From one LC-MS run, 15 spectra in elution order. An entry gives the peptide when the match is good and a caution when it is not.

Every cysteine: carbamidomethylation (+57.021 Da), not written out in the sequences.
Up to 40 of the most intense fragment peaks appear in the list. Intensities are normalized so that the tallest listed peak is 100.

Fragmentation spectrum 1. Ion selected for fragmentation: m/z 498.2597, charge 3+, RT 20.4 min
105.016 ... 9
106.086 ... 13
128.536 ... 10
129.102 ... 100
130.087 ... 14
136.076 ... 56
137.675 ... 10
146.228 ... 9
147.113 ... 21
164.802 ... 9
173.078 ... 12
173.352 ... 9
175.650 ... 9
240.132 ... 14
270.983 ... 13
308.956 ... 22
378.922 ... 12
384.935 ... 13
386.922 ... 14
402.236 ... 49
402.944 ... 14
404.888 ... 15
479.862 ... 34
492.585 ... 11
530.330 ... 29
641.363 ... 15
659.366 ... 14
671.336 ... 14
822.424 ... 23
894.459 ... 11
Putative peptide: KQDVEAYEKPSAK
Confidence in the match: 0.90
Mods: none; Calculated monoisotopic mass: 1491.7569 Da; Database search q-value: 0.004; Taxon: Bacillus atrophaeus
Assignments:
129.102  y1-H2O
130.087  y1-NH3
136.076  imm. Y
147.113  y1
240.132  b2-NH3
402.236  y4
492.585  prec-NH3(3+)
530.330  y5
641.363  y6-H2O
659.366  y6
671.336  b6
822.424  y7

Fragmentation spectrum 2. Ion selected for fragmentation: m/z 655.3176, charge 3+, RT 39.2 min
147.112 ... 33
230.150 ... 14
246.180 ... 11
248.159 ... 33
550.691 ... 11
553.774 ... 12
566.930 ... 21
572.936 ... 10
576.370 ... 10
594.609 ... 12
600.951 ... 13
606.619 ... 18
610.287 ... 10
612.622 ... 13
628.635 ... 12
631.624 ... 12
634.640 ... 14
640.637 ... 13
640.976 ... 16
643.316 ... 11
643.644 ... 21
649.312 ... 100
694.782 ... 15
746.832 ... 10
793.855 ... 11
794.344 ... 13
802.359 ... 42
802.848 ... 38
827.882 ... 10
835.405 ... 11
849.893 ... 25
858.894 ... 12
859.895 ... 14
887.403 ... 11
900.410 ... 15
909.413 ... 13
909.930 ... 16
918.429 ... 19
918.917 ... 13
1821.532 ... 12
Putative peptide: AGTSGVHGAPLGSEESKLTK plus a calcium ion in place of two protons (+37.947 Da), site not determined
Confidence in the match: 0.40
Assignments:
147.112  y1
230.150  y2-H2O
248.159  y2
576.370  y5
610.287  b7
649.312  y12(2+)
694.782  b15(2+)
793.855  b17-NH3(2+)
802.359  b17(2+)
835.405  b10
849.893  b18-H2O(2+)
858.894  b18(2+)
900.410  b19-H2O(2+)
909.413  b19(2+)
909.930  y18-NH3(2+)
918.429  y18(2+)

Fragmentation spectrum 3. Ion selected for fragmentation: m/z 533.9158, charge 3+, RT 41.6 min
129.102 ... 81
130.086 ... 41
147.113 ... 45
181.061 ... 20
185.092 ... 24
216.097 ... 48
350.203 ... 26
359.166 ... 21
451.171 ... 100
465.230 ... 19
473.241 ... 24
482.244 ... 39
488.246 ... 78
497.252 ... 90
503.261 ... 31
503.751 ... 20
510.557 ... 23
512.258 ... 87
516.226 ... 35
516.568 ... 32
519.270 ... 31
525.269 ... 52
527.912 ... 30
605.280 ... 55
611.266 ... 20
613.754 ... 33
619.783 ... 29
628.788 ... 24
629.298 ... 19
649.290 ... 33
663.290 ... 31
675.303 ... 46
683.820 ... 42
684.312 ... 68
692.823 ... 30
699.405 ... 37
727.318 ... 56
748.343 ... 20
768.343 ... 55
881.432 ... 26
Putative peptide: SQQDFEKPVEVQK + a calcium ion in place of two protons (+37.947 Da) (site open)
Confidence in the match: 0.90
Taxon: Bacillus atrophaeus
Assignments:
129.102  y1-H2O
130.086  y1-NH3
147.113  y1
216.097  b2
350.203  y6(2+)
451.171  b7(2+)
527.912  prec-H2O(3+)
613.754  b10(2+)
619.783  y10-H2O(2+)
628.788  y10(2+)
663.290  b11(2+)
683.820  y11-H2O(2+)
684.312  y11-NH3(2+)
692.823  y11(2+)
699.405  y6
727.318  b12(2+)
748.343  y12-NH3(2+)

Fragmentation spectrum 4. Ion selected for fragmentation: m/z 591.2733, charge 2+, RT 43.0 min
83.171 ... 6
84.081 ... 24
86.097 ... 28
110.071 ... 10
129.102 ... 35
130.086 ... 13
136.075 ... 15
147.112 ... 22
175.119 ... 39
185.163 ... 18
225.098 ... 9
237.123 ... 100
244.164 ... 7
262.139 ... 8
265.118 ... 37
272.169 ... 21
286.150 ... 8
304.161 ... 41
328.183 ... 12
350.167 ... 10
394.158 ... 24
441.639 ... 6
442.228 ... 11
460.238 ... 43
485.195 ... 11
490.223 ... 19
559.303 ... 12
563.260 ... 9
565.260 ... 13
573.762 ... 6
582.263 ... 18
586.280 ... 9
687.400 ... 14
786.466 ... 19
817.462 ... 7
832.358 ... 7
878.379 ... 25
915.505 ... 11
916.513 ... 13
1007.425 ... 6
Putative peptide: VLDVNEGEER and a sodium ion in place of a proton (+21.982 Da), position not fixed by the fragments
Confidence in the match: 0.90
Taxon: Bacillus atrophaeus
Assignments:
86.097  imm. L/I
175.119  y1
185.163  a2
286.150  y2-H2O
304.161  y2
328.183  b3
442.228  internal LDVN
485.195  y8(2+)
490.223  y4
582.263  prec-H2O(2+)
878.379  b8
1007.425  b9

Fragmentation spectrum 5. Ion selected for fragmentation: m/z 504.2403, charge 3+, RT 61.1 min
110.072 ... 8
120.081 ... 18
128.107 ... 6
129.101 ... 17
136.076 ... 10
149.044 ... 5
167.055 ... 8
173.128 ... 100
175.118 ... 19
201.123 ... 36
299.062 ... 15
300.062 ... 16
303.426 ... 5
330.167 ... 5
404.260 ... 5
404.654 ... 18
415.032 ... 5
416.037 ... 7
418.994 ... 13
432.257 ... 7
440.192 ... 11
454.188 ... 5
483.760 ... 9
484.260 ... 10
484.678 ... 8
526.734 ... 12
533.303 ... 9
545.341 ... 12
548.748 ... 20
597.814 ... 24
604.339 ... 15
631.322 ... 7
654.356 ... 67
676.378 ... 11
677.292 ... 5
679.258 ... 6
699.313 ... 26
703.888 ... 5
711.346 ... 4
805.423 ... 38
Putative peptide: ISVDPEEVAEKTR and a calcium ion in place of two protons (+37.947 Da), position not fixed by the fragments
Confidence in the match: 0.90
Taxon: Bacillus atrophaeus
Assignments:
173.128  a2
175.118  y1
201.123  b2
404.260  y3
533.303  y4
548.748  y9(2+)
604.339  y5
679.258  b6
699.313  y12(2+)

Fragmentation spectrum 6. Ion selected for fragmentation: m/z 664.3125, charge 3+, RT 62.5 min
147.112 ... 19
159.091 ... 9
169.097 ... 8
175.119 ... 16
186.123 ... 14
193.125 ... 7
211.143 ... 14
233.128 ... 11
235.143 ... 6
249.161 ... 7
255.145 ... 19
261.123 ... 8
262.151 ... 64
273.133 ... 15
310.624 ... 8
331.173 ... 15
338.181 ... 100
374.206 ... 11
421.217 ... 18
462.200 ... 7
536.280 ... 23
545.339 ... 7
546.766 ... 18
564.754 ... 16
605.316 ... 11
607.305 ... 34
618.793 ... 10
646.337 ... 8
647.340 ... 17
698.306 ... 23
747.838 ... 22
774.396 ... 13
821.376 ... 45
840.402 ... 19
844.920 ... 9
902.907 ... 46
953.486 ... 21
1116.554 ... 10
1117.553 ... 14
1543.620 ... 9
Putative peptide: GKYFVMGDNRLNSMDSR via the M+1 peak
Confidence in the match: 0.90
Mods: none; Calculated monoisotopic mass: 1988.9197 Da; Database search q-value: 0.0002; Taxon: Bacillus atrophaeus
Assignments:
169.097  b2-NH3
175.119  y1
186.123  b2
262.151  y2
331.173  b3-H2O
546.766  y9(2+)
698.306  y12(2+)
747.838  y13(2+)
821.376  y14(2+)
902.907  y15(2+)

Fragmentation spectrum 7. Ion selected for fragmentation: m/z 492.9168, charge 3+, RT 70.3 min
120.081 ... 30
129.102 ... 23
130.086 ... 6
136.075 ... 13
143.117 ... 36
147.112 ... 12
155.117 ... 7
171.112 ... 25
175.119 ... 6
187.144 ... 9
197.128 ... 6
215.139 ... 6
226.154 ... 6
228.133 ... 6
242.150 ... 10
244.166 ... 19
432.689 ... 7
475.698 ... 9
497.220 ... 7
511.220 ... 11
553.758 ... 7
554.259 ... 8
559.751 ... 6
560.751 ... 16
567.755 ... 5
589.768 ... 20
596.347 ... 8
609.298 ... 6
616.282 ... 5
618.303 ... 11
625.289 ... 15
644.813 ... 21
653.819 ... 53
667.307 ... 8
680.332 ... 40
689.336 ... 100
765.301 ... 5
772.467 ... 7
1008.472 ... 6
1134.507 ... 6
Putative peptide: VAAVQIEDQQLPK + a calcium ion in place of two protons (+37.947 Da) (site open)
Confidence in the match: 0.90
Taxon: Bacillus atrophaeus
Assignments:
129.102  y1-H2O
130.086  y1-NH3
143.117  a2
147.112  y1
171.112  b2
226.154  y2-H2O
228.133  internal VQ
242.150  b3
244.166  y2
596.347  y5-NH3
609.298  y10-H2O(2+)
618.303  y10(2+)
644.813  y11-H2O(2+)
653.819  y11(2+)
680.332  y12-H2O(2+)
689.336  y12(2+)
1008.472  y8

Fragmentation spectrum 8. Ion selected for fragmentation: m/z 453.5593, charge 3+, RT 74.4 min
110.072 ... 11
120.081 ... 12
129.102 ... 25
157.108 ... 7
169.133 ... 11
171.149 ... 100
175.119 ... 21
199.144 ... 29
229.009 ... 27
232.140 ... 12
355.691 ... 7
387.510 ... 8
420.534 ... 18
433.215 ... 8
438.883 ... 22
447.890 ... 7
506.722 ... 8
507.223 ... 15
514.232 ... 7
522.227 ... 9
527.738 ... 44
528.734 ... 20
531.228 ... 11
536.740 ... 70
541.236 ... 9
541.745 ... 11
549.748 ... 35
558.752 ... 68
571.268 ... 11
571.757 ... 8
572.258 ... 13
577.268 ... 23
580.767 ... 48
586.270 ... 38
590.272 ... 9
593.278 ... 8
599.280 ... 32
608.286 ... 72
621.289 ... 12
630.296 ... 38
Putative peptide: VVVTLTSYPEGR and a calcium ion in place of two protons (+37.947 Da), position not fixed by the fragments
Confidence in the match: 0.30
Assignments:
157.108  y1-H2O
171.149  a2
175.119  y1
199.144  b2
232.140  y2
387.510  y10(3+)
420.534  y11(3+)
522.227  y9-H2O(2+)
531.228  y9(2+)
571.757  y10-H2O(2+)
572.258  y10-NH3(2+)
580.767  y10(2+)
621.289  y11-H2O(2+)
630.296  y11(2+)

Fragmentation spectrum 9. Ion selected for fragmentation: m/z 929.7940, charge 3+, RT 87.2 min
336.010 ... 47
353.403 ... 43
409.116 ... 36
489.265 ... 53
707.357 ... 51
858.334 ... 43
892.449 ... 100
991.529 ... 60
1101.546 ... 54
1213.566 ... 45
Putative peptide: TAGLTKM(ox)PEVGIYN(deam)SSEVNAFATGPSK via the M+1 peak
Confidence in the match: 0.30
Close rivals: TAGLTKM(ox)PEVGIYNSSEVNAFATGPSK via the M+2 peak 0.30
Assignments, assuming the first:
489.265  y5
892.449  y9
991.529  y10
1101.546  b11
1213.566  y23-H2O(2+)

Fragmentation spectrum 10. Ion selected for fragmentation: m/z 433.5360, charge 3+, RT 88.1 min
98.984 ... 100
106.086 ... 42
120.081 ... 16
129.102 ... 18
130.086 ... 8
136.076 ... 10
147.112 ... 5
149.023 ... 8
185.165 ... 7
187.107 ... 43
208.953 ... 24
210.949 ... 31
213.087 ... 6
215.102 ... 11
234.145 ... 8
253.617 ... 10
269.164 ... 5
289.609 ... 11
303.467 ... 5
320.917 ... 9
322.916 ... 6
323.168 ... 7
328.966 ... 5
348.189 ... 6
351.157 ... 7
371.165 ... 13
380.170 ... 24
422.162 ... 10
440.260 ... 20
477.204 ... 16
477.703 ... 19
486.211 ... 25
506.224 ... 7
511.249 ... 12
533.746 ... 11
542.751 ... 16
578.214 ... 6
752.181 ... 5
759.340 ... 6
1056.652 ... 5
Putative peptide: DVLPDPIYNSK and a calcium ion in place of two protons (+37.947 Da), position not fixed by the fragments
Confidence in the match: 0.90
Taxon: Bacillus atrophaeus
Assignments:
129.102  y1-H2O
130.086  y1-NH3
136.076  imm. Y
147.112  y1
187.107  a2
215.102  b2
234.145  y2
348.189  y3
477.204  y8-H2O(2+)
477.703  y8-NH3(2+)
486.211  y8(2+)
511.249  y4
533.746  y9-H2O(2+)
542.751  y9(2+)
578.214  b5

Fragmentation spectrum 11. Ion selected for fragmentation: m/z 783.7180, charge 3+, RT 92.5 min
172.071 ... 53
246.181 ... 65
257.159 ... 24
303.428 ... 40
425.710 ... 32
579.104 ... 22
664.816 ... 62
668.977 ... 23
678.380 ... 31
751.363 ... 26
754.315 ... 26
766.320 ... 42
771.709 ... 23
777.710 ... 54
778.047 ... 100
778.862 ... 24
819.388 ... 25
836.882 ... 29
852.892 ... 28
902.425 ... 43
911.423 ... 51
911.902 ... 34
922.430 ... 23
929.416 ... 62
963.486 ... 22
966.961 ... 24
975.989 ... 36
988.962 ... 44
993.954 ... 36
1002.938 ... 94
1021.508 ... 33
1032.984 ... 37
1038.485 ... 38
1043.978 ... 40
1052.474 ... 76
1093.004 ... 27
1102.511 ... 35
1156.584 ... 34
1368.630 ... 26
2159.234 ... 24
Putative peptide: GNIDKGQHIVLDVEDGEFVVK with a calcium ion in place of two protons (+37.947 Da) (unlocalised)
Confidence in the match: 0.90
Taxon: Bacillus atrophaeus
Assignments:
172.071  b2
246.181  y2
257.159  a3
425.710  b8(2+)
664.816  b12(2+)
678.380  y6
777.710  prec-H2O(3+)
778.047  prec-NH3(3+)
778.862  b14(2+)
902.425  y16-H2O(2+)
911.423  y16(2+)
922.430  y8
929.416  b17(2+)
963.486  b9
966.961  y17-NH3(2+)
993.954  b18-H2O(2+)
1002.938  b18(2+)
1021.508  y9
1032.984  y18(2+)
1043.978  b19-NH3(2+)
1052.474  b19(2+)
1093.004  b20-H2O(2+)
1368.630  y12-H2O

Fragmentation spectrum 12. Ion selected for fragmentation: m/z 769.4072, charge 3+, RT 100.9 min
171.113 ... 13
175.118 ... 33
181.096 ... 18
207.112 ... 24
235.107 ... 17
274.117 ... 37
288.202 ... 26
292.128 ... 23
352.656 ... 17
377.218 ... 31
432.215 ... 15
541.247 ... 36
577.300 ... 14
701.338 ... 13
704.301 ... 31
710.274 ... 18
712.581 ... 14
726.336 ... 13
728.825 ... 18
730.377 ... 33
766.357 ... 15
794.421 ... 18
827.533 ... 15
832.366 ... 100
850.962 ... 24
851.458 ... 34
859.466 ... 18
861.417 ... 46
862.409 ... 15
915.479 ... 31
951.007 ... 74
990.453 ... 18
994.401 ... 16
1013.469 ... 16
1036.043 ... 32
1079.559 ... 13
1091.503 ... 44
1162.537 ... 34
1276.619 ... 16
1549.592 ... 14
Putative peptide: FSGIAELTEQIEKDKQEAIR via the M+1 peak
Confidence in the match: 0.99
Mods: none; Calculated monoisotopic mass: 2304.1961 Da; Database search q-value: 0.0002; Taxon: Bacillus atrophaeus
Assignments:
175.118  y1
207.112  a2
235.107  b2
274.117  b3-H2O
288.202  y2
292.128  b3
794.421  y13(2+)
850.962  y14(2+)
851.458  y14(2+) M+1
859.466  y7
915.479  y15(2+)
951.007  y16(2+)
1036.043  y18(2+)
1079.559  y19(2+)

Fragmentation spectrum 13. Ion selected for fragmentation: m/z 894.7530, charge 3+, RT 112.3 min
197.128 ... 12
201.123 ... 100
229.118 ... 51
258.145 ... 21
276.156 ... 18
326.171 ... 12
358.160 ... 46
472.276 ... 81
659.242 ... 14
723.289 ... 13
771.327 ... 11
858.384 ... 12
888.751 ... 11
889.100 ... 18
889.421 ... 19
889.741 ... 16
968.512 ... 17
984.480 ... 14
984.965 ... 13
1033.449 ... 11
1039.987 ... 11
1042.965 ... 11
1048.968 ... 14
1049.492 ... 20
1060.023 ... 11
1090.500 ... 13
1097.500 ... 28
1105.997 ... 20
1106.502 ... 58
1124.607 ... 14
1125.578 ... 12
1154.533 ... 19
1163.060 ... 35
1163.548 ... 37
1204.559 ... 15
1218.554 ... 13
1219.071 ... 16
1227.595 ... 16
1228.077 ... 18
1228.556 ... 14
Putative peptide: DLEIDESAQYDKIGVFSYVPVEK with a calcium ion in place of two protons (+37.947 Da); the site is not settled
Confidence in the match: 0.40
Assignments:
197.128  internal VP
201.123  a2
229.118  b2
258.145  y2-H2O
276.156  y2
326.171  internal PVE
358.160  b3
472.276  y4
723.289  b12(2+)
771.327  b13-NH3(2+)
888.751  prec-H2O(3+)
968.512  y8
1097.500  b19-NH3(2+)
1105.997  b19(2+)
1106.502  y19(2+)
1124.607  y10
1154.533  b20(2+)
1163.060  y20(2+)
1218.554  y21-H2O(2+)
1219.071  y21-NH3(2+)
1227.595  y21(2+)

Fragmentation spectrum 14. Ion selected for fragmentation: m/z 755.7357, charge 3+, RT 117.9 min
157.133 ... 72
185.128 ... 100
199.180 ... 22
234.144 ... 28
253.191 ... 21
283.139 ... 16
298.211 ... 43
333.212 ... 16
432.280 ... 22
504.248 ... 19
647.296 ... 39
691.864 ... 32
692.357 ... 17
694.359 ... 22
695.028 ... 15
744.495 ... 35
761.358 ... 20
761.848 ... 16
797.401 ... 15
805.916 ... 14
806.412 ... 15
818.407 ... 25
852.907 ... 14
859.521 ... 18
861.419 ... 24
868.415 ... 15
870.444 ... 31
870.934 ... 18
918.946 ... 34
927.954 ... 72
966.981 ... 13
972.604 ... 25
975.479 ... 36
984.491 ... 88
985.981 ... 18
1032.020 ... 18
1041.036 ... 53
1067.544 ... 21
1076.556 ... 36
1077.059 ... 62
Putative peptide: IAILDEIDSGLDIDALKVVSK and a calcium ion in place of two protons (+37.947 Da), position not fixed by the fragments
Confidence in the match: 0.90
Taxon: Bacillus atrophaeus
Assignments:
157.133  a2
185.128  b2
234.144  y2
298.211  b3
333.212  y3
432.280  y4
694.359  y19(3+)
744.495  y7
797.401  y15-NH3(2+)
805.916  y15(2+)
806.412  y15(2+) M+1
859.521  y8
870.444  y16(2+)
918.946  y17-H2O(2+)
927.954  y17(2+)
972.604  y9
975.479  y18-H2O(2+)
984.491  y18(2+)
1032.020  y19-H2O(2+)
1041.036  y19(2+)
1067.544  y20-H2O(2+)
1076.556  y20(2+)
1077.059  y20(2+) M+1

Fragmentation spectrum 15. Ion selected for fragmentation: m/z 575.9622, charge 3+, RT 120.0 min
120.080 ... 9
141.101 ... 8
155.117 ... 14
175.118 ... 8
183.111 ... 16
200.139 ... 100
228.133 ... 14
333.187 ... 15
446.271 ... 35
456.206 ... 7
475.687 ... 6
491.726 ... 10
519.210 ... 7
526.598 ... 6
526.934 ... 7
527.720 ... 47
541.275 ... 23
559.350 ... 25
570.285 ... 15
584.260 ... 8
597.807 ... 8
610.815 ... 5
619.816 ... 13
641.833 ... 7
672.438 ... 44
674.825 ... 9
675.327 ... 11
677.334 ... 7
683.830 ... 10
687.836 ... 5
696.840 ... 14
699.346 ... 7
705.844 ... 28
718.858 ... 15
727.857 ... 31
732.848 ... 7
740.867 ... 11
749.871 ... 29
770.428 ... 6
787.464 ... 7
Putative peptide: NITDTATALDLILTGR and a calcium ion in place of two protons (+37.947 Da), position not fixed by the fragments
Confidence in the match: 0.90
Taxon: Bacillus atrophaeus
Assignments:
175.118  y1
200.139  a2
228.133  b2
333.187  y3
446.271  y4
559.350  y5
570.285  prec-NH3(3+)
672.438  y6
699.346  y13(2+)
740.867  y14-H2O(2+)
749.871  y14(2+)
787.464  y7

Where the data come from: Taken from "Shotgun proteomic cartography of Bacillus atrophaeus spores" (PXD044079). The sample material stems from Bacillus atrophaeus ATCC 9372. Experimental condition: strain: ATCC 9372; material: spores; extract: SDS-PAGE single band, trypsin digest. The protein sample was treated with trypsin for digestion. Which instrument? Q Exactive HF.